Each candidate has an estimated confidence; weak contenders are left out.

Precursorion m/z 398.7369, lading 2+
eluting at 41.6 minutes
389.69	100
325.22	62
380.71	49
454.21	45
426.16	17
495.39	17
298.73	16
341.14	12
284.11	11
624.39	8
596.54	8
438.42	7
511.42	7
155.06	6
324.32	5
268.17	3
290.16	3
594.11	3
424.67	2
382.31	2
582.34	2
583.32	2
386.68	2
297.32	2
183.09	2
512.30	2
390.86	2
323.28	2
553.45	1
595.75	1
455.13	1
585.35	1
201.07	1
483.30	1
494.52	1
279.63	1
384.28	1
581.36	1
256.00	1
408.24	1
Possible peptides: {"EATGLGLK[Label:13C(6)15N(2)]": "very strong"}
PTMs: a heavy SILAC label on K8 | Theoretical neutral mass: 795.4582 Da | Mass error: +1.4 ppm | Explained intensity: 74% | Cleavages seen: 6 of 7 | Taxon: Staphylococcus aureus
Assignments: 155.06 [y1], 268.17 [y2], 325.22 [y3], 438.42 [y4], 495.39 [y5], 596.54 [y6], 298.73 [y6 2+], 284.11 [b3-H2O], 341.14 [b4-H2O], 454.21 [b5-H2O], 511.42 [b6-H2O], 624.39 [b7-H2O], 389.69 [precursor-H2O 2+], 455.13 [b5-H2O isotope], 512.30 [b6-H2O isotope]

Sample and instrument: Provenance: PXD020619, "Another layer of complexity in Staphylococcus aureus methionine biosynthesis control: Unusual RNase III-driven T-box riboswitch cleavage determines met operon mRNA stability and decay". The sample analysed here came from Staphylococcus aureus subsp. aureus str. Newman. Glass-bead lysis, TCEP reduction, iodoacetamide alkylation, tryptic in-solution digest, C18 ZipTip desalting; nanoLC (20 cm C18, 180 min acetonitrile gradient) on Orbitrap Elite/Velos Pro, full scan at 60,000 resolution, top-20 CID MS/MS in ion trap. Enzyme used for proteolysis: trypsin. The method of fragmentation was CID. Low-resolution MS/MS; allow 0.5 m/z on fragment masses.